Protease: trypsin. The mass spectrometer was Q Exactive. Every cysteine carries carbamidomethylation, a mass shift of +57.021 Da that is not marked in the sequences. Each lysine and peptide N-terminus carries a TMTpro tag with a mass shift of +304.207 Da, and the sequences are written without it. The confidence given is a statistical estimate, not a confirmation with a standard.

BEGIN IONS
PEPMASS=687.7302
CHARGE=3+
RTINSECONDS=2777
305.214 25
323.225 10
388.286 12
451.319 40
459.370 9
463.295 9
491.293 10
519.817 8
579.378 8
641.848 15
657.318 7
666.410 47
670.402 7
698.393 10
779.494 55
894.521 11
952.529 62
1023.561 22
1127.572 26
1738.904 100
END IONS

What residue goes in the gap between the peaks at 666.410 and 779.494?
gap=113.084; residue=leucine or isoleucine (L/I); residue mass=113.084

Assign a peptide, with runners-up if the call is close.
WKDEDISQK
Confidence: almost certain, 99%
Not ruled out: n/a

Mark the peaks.
cleaved tag 305.214
y1 451.319
a1 463.295
b1 491.293
b3++ 519.817
y2 579.378
b5++ 641.848
y3 666.410
b6++ 698.393
y4 779.494
y5 894.521
y6 1023.561

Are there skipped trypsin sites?
The missed-cleavage count is 1, with no cut after K2.

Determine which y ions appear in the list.
y1, y2, y3, y4, y5 and y6.

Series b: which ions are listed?
b1, b3, b5 and b6.